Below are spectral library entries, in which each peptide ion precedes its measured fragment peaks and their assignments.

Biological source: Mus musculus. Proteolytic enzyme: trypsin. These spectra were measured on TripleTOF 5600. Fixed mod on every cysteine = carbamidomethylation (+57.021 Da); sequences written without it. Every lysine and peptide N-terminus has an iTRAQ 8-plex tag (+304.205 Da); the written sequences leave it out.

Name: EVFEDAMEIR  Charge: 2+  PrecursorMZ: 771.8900
141.092 [3]
141.102 [2]
147.109 [3]
158.092 [3] y1-NH3
160.087 [3]
175.119 [12] y1
201.183 [12]
203.183 [4]
219.193 [5]
221.194 [2]
271.177 [4] y2-NH3
277.118 [2] internal-FE
288.204 [22] y2
305.214 [2] tag ion
392.139 [3]
392.154 [3]
404.277 [3]
406.263 [3] a1
417.243 [2] y3
434.255 [25] b1
463.183 [2] internal-FEDA
505.319 [3]
505.337 [2] a2
533.320 [9] b2
533.344 [2]
548.286 [3] y4
619.323 [32] y5
680.393 [5] b3
734.344 [10] y6
809.415 [2]
809.434 [3] b4
845.379 [2] y7-H2O
863.378 [3] y7
863.412 [3]
924.416 [2]
924.458 [16] b5
924.493 [2]
995.495 [8] b6
1010.417 [3]
1010.464 [20] y8
1010.493 [3]
1109.488 [3]
1109.524 [24] y9
1109.561 [3]
1110.555 [4]
1126.522 [3]
1126.547 [2] b7
1220.560 [6]
1238.576 [46]
1238.630 [3]
1239.530 [3]
1239.599 [6]
1255.592 [10] b8
1324.596 [9]
1384.651 [5]
1394.673 [2]
1396.667 [5]
1397.647 [3]
1398.707 [2]
1400.695 [2]
1402.666 [5]
1402.704 [5]
1541.879 [4]
1542.773 [100] precursor
P(correct): 0.99

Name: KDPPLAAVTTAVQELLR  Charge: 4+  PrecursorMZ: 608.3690
110.074 [39]
141.092 [26]
141.100 [29]
143.105 [28]
145.106 [16]
158.093 [16] y1-NH3
160.091 [44]
175.118 [26] y1
185.090 [18]
187.106 [26]
201.183 [29]
203.188 [31]
205.192 [18]
215.109 [17]
219.197 [16]
221.196 [25]
241.098 [16]
258.109 [20]
270.156 [25]
271.172 [19] y2-NH3
305.213 [21] tag ion
308.197 [19] internal-PPL
317.206 [42]
323.181 [15]
323.224 [27]
379.234 [34] y6++
401.294 [24] y3
418.297 [18]
422.272 [15]
426.272 [20]
426.773 [51] b2++
450.275 [30] internal-PPLAA
451.306 [27]
451.323 [33]
452.296 [19]
480.293 [22]
530.330 [16] y4
581.344 [25]
588.376 [24]
615.888 [17] b6++
634.354 [18]
651.403 [20] b7++
658.388 [35] y5
710.383 [45]
737.518 [17] b1
738.373 [100]
738.402 [67]
757.462 [46] y6
781.417 [20]
781.455 [18] y15-NH3++
782.427 [20]
809.420 [54]
828.498 [31] y7
851.541 [18]
852.538 [51] b2
852.564 [29]
949.588 [31] b3
1004.572 [15]
1037.517 [40]
1037.546 [37]
1146.688 [16]
1217.688 [24]
1219.691 [22]
1233.690 [22]
P(correct): 0.99

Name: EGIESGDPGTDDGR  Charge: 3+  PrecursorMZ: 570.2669
102.056 [6] E immonium
112.085 [6] R-NH3 immonium
139.087 [8]
143.099 [7]
145.061 [7] internal-SG
145.101 [6]
150.085 [5]
155.084 [12]
157.096 [11]
158.083 [32]
158.104 [6]
160.088 [100]
161.102 [10]
162.096 [28]
163.096 [12]
163.110 [14]
166.102 [8]
172.112 [8]
175.119 [14] y1
181.063 [5]
189.118 [6]
199.072 [6]
201.184 [13]
219.192 [6]
232.139 [49] y2
232.159 [6]
256.141 [6]
260.092 [6]
297.221 [5]
305.212 [6] tag ion
317.197 [13]
330.149 [8]
347.170 [24] y3
369.182 [6]
371.156 [8] internal-DPGT
434.253 [41] b1
434.281 [6]
441.201 [6]
462.192 [12] y4
486.193 [10]
490.278 [7]
491.273 [80] b2
563.235 [15] y5
563.262 [6]
576.356 [24] a3
586.342 [6] b3-H2O
602.257 [14] y6-H2O
604.356 [42] b3
620.245 [8]
620.268 [28] y6
620.288 [12]
699.311 [8] y7-H2O
699.317 [9]
705.401 [6] a4
717.308 [9]
717.316 [95] y7
717.341 [11]
718.300 [8]
733.381 [8]
733.399 [10] b4
733.420 [10]
976.396 [6] y10
992.486 [15] b7
992.512 [7]
P(correct): 0.99